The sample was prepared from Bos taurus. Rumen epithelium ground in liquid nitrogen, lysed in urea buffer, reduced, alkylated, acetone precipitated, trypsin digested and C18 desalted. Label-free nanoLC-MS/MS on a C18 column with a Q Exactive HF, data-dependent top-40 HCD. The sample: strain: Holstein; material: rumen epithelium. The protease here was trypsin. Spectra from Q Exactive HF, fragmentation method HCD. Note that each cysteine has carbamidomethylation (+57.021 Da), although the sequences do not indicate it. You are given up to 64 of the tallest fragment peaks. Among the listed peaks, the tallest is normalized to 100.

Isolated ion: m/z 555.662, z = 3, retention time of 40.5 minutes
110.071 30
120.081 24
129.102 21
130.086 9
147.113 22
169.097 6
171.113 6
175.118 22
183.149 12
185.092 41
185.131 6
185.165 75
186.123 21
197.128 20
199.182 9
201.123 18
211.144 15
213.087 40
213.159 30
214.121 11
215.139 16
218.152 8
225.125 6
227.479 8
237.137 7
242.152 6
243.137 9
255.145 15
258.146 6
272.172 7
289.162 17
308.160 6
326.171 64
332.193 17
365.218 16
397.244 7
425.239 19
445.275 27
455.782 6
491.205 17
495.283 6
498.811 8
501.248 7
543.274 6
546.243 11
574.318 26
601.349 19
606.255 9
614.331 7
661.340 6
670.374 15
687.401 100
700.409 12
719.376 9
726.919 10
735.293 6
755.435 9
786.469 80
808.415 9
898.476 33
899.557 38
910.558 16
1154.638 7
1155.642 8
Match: VLLGKDEPLVHVFAK
Confidence: secure, 99%
PTMs: none
Theoretical neutral mass: 1663.9661 Da
Explained intensity: 30%
Backbone bonds with an ion: 9 of 14
Source protein: Proteasome assembly chaperone 3 (PSMG3, Q2NKS3)
Annotated peaks:
- y1, 147.113
- y2, 218.152
- y3, 365.218
- y5, 601.349
- y6, 700.409
- y8, 910.558
- y8^2+, 455.782
- y10, 1154.638
- y12^2+, 670.374
- y13^2+, 726.919
- b2, 213.159
- b7, 755.435
- y1-18, 129.102
- y1-17, 130.086
- y2-17, 201.123
- a2, 185.165
- imm(H), 110.071
- imm(F), 120.081
- y10 M+1, 1155.642
Likely interfering peptide: DPLVIELGQK (2+), giving b2 213.087, b3 326.171, y3 332.193, b4 425.239, y8 899.557